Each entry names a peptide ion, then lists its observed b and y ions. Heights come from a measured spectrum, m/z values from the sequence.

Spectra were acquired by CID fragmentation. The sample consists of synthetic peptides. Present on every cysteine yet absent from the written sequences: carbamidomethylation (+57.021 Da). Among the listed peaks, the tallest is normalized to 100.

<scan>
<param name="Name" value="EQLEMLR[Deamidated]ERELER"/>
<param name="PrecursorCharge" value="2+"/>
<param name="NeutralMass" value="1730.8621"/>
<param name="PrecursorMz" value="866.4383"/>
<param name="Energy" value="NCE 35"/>
<mz_values>258.1085 304.1616 416.2196 417.2456 451.2260 494.7621 500.2351 515.7473 546.2882 593.7979 616.8244 631.2756 681.3457 702.3893 714.8612 737.8878 744.3597 779.3825 801.9171 831.4319 988.5170 1030.4874 1186.5885 1315.6311 1474.7682 1557.7577</mz_values>
<intensity_values>4 7 4 27 4 1 6 1 26 5 69 14 3 100 5 17 23 1 85 65 6 11 3 15 1 44</intensity_values>
<annotation>"b2" "y2" "y6^2+" "y3" "b7^2+" "y7^2+" "b4" "b8^2+" "y4" "b9^2+" "y9^2+" "b5" "y10^2+" "y5" "b11^2+" "y11^2+" "b6" "b12^2+" "y12^2+" "y6" "y7" "b8" "b9" "b10" "y11" "b12"</annotation>
</scan>

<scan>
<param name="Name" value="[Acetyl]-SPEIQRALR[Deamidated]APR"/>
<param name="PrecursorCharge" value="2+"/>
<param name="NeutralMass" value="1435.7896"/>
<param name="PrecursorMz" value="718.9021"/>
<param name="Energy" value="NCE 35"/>
<mz_values>227.1026 272.1717 343.2088 356.1452 377.1981 412.7167 469.2293 484.7910 500.2939 541.3331 583.3198 597.2878 605.8544 613.3780 654.3807 684.4152 753.3890 824.4261 937.5101 968.5748 1081.6589 1094.5953 1165.6324 1262.6852 1307.7543</mz_values>
<intensity_values>22 30 88 32 11 15 7 16 21 100 10 8 7 10 62 41 31 12 43 10 71 43 29 19 30</intensity_values>
<annotation>"b2" "y2" "y3" "b3" "b6^2+" "b7^2+" "b4" "y8^2+" "y4" "y9^2+" "b10^2+" "b5" "y10^2+" "y5" "y11^2+" "y6" "b6" "b7" "b8" "y8" "y9" "b9" "b10" "b11" "y11"</annotation>
</scan>

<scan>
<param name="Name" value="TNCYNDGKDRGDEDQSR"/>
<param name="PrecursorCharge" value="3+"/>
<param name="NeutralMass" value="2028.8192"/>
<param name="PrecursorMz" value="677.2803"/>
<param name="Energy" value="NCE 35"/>
<mz_values>216.0979 376.1285 390.2096 481.7180 505.2365 539.1918 603.2789 612.7567 631.7896 634.2791 641.2675 653.2348 689.3031 698.7809 746.3246 749.3060 763.3022 768.2617 806.3275 820.8157 827.8562 907.8716 928.3610 953.3782 962.4286 964.8930 1068.4052</mz_values>
<intensity_values>6 6 23 16 6 17 2 4 39 16 9 3 11 11 37 2 3 6 5 20 71 100 2 1 3 4 4</intensity_values>
<annotation>"b2" "b3" "y3" "y8^2+" "y4" "b4" "y10^2+" "b10^2+" "y11^2+" "y5" "b11^2+" "b5" "y12^2+" "b12^2+" "y13^2+" "y6" "b13^2+" "b6" "y7" "b14^2+" "y14^2+" "y15^2+" "b16^2+" "b8" "y8" "y16^2+" "b9"</annotation>
</scan>

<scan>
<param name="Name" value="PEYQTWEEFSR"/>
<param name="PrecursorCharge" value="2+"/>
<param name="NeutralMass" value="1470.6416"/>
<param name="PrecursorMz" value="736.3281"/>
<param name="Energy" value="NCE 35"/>
<mz_values>227.1026 262.1510 390.1660 409.2194 518.2245 538.2620 619.2722 623.2804 667.3046 805.3515 853.3839 934.3941 954.4316 1063.4368 1082.4901 1210.5051 1245.5535 1297.5371 1374.5961</mz_values>
<intensity_values>18 7 21 20 30 31 17 9 53 10 84 9 100 8 45 8 100 1 9</intensity_values>
<annotation>"b2" "y2" "b3" "y3" "b4" "y4" "b5" "y9^2+" "y5" "b6" "y6" "b7" "y7" "b8" "y8" "b9" "y9" "b10" "y10"</annotation>
</scan>

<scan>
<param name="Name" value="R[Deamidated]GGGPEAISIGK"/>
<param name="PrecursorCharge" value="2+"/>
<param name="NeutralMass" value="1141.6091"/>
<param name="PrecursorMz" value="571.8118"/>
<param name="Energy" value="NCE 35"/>
<mz_values>204.1343 215.1139 317.2183 329.1568 404.2504 407.7371 436.2478 464.7585 493.2693 517.3344 588.3715 717.4141 739.3734 814.4669 826.4053 871.4883 928.5098 939.4894 985.5313</mz_values>
<intensity_values>29 1 12 3 100 11 4 8 13 32 21 2 5 27 1 7 9 6 8</intensity_values>
<annotation>"y2" "b2" "y3" "b4" "y4" "y8^2+" "y9^2+" "y10^2+" "y11^2+" "y5" "y6" "y7" "b8" "y8" "b9" "y9" "y10" "b10" "y11"</annotation>
</scan>

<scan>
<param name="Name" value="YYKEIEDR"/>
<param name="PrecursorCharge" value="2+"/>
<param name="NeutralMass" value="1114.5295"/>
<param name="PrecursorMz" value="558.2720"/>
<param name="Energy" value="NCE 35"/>
<mz_values>175.1190 290.1459 292.6394 327.1339 395.2087 419.1885 455.2289 471.2162 476.7404 532.2725 584.2715 661.3151 697.3555 789.4101 826.3981 941.4251 952.4734</mz_values>
<intensity_values>17 38 5 14 92 18 8 3 43 62 25 100 9 92 28 17 5</intensity_values>
<annotation>"y1" "y2" "b4^2+" "b2" "y6^2+" "y3" "b3" "b7^2+" "y7^2+" "y4" "b4" "y5" "b5" "y6" "b6" "b7" "y7"</annotation>
</scan>

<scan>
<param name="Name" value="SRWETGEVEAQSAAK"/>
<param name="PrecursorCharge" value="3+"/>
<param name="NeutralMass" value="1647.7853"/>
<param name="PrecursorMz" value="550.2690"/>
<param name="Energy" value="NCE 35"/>
<mz_values>218.1499 244.1404 252.6425 288.1610 289.1870 352.6823 376.2191 402.2165 423.6907 430.2197 466.7378 473.2249 495.2485 504.2776 537.7462 559.2623 573.2647 575.3148 637.2940 660.3100 680.8101 704.3574 716.3286 717.3315 751.8472 803.4258 846.3741 932.4683 945.4424 1074.4851</mz_values>
<intensity_values>9 1 1 3 6 7 21 36 24 1 2 100 4 27 86 7 33 61 25 5 10 79 32 5 29 16 37 1 16 2</intensity_values>
<annotation>"y2" "b2" "y5^2+" "y6^2+" "y3" "y7^2+" "y4" "y8^2+" "b7^2+" "b3" "y9^2+" "b8^2+" "y10^2+" "y5" "b9^2+" "b4" "b10^2+" "y6" "b11^2+" "b5" "b12^2+" "y7" "b13^2+" "b6" "b14^2+" "y8" "b7" "y9" "b8" "b9"</annotation>
</scan>

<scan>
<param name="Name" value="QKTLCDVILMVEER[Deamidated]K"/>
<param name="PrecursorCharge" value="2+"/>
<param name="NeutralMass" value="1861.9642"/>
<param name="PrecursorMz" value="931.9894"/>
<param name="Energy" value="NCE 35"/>
<mz_values>304.1979 358.2085 433.2405 453.2417 471.2926 536.2970 559.3179 562.2831 601.8172 631.3232 661.3515 715.8727 746.3502 753.3887 792.3920 803.9126 845.4186 858.9366 867.9601 905.4761 958.5026 1018.5601 1071.5867 1117.6285 1202.6272 1232.6555 1301.6956 1392.6862 1430.7382 1505.7703 1559.7808 1606.8179 1734.9128</mz_values>
<intensity_values>7 5 13 2 10 3 1 58 4 9 43 19 26 2 40 14 17 27 18 100 26 43 25 33 23 30 43 24 12 8 12 20 1</intensity_values>
<annotation>"y2" "b3" "y3" "y7^2+" "b4" "b9^2+" "y9^2+" "y4" "b10^2+" "b5" "y5" "b12^2+" "b6" "y12^2+" "y6" "y13^2+" "b7" "b14^2+" "y14^2+" "y7" "b8" "y8" "b9" "y9" "b10" "y10" "b11" "y11" "b12" "y12" "b13" "y13" "y14"</annotation>
</scan>

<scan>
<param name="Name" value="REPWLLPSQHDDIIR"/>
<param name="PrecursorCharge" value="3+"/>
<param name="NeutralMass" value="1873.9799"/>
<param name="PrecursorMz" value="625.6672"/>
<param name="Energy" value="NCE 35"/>
<mz_values>286.1510 288.2030 341.6872 384.7036 398.2292 401.2871 446.7556 448.7329 492.2489 516.3140 540.7753 569.2831 597.3173 631.3409 653.8593 680.3439 682.3671 737.8573 768.3999 794.3994 795.4512 850.9414 896.4584 979.5359 983.4905 1080.5432 1107.5946 1193.6273</mz_values>
<intensity_values>2 1 1 9 4 14 1 2 4 11 82 12 12 8 3 8 55 9 28 6 100 8 5 3 9 43 8 2</intensity_values>
<annotation>"b2" "y2" "b5^2+" "y6^2+" "b6^2+" "y3" "b7^2+" "y7^2+" "y8^2+" "y4" "y9^2+" "b4" "y10^2+" "y5" "y11^2+" "b11^2+" "b5" "b12^2+" "y6" "b13^2+" "b6" "b14^2+" "y7" "b8" "y8" "y9" "b9" "y10"</annotation>
</scan>